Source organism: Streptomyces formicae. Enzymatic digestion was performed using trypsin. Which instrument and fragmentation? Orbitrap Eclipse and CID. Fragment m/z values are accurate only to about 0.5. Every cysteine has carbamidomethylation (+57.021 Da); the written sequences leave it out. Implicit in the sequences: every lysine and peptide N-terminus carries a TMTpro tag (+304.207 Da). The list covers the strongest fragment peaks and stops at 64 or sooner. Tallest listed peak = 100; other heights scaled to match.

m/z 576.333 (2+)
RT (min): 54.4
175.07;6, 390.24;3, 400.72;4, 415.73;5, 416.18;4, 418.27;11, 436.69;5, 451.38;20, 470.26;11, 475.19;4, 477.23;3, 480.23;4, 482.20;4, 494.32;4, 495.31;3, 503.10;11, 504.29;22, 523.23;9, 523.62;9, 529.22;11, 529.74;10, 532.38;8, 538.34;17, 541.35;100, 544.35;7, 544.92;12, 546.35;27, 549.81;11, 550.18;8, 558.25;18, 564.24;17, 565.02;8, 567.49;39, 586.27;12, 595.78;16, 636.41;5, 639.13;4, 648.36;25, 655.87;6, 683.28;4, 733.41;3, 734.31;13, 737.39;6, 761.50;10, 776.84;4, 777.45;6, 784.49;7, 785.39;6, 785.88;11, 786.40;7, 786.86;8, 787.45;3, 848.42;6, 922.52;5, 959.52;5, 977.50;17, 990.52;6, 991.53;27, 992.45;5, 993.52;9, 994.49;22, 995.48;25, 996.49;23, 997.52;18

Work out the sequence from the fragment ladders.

For the precursor at m/z 576.333 in charge state 2+, the neutral mass is 1150.651 Da.

Reading from the C-terminal end, the y series starts at water plus a proton (19.018):
y1 175.07: +156.05 = R
y ion 504.29: +329.22 = residues not identified by this step
y ion 734.31: +230.02 = a gap that fits D + D, or E + T, or M + V (order open)
Step from the final y ion to the whole peptide (MH+): 417.35 = L/I with the terminal +304.21

With a proton (1.007) as the starting point, the b ladder from the N-terminus reads:
b1 418.27: +417.26 = L/I with the terminal +304.21
b3 648.36: +230.09 = a gap that fits D + D, or E + T, or M + V (order open)
b4 761.50: +113.14 = L/I
b5 848.42: +86.92 = S
b6 977.50: +129.08 = E
Delta mass, final b ion to full peptide (MH+ minus water): 156.15 = R

What the steps support is L[230.09 Da]LSER; they leave the rest open. L is written for L/I.

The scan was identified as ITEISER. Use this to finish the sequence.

Gap 230.09 -> TE (230.090)
Peptide mass: 1150.652 Da (calculated).

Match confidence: 90%
Assigned peaks: 175.07 y1; 504.29 y4; 734.31 y6; 418.27 b1; 648.36 b3; 761.50 b4; 848.42 b5; 977.50 b6; 959.52 b6-H2O; 390.24 a1; 733.41 a4; 567.49 parent-H2O²⁺